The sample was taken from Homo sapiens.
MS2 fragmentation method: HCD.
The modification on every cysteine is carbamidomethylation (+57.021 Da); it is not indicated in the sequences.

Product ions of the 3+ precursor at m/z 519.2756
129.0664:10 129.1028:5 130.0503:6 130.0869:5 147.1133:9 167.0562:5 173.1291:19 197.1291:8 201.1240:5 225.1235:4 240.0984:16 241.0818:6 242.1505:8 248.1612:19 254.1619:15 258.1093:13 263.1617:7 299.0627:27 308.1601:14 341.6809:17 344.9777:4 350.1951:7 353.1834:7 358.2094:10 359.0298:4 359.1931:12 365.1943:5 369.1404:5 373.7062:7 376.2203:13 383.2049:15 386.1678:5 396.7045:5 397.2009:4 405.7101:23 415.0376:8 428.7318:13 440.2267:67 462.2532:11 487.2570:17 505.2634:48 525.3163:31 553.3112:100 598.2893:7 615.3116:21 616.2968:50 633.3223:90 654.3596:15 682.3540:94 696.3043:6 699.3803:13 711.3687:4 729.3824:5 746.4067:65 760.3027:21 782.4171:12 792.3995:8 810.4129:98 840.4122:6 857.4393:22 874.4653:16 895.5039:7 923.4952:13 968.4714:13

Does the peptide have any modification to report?
No reportable modification.

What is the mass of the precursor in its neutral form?
Using (m/z − 1.00728) × 3, the mass is 1554.805 Da.

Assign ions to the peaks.
b(5) = 553.3112 | b(7) = 810.4129 | b(6) = 682.3540 | y(5) = 633.3223 | b(4) = 440.2267 | y(6) = 746.4067 | y(5)-NH3 = 616.2968 | y(4) = 505.2634 | a(5) = 525.3163 | b(7) 2+ = 405.7101 | y(7)-NH3 = 857.4393 | y(5)-H2O = 615.3116 | y(2) = 248.1612 | y(4)-H2O = 487.2570 | b(6) 2+ = 341.6809 | internal EQ-H2O = 240.0984 | y(7) = 874.4653 | a(6) = 654.3596 | b(2) = 254.1619 | b(3) = 383.2049 | y(5)-H2O 2+ = 308.1601 | b(8) = 923.4952 | y(3) = 376.2203 | y(7)-H2O 2+ = 428.7318 | internal EQ = 258.1093 | y(3)-NH3 = 359.1931 | a(7) = 782.4171 | b(8) 2+ = 462.2532 | y(3)-H2O = 358.2094 | y(1) = 147.1133 | b(7)-H2O = 792.3995 | internal QL = 242.1505 | y(6) 2+ = 373.7062 | a(8) = 895.5039 | y(6)-NH3 = 729.3824 | y(1)-H2O = 129.1028 | b(7)-H2O 2+ = 396.7045 | internal QEQ = 386.1678 | y(1)-NH3 = 130.0869 | b(3)-H2O = 365.1943 | b(7)-NH3 2+ = 397.2009

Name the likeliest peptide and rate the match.
1. RPEGLEQLQEQTK (confident)

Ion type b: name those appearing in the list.
b2, b3, b4, b5, b6, b7 and b8.

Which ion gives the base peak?
Ion b(5) is the peak at m/z 553.3112: the first 5 residues (RPEGL), charge 1+.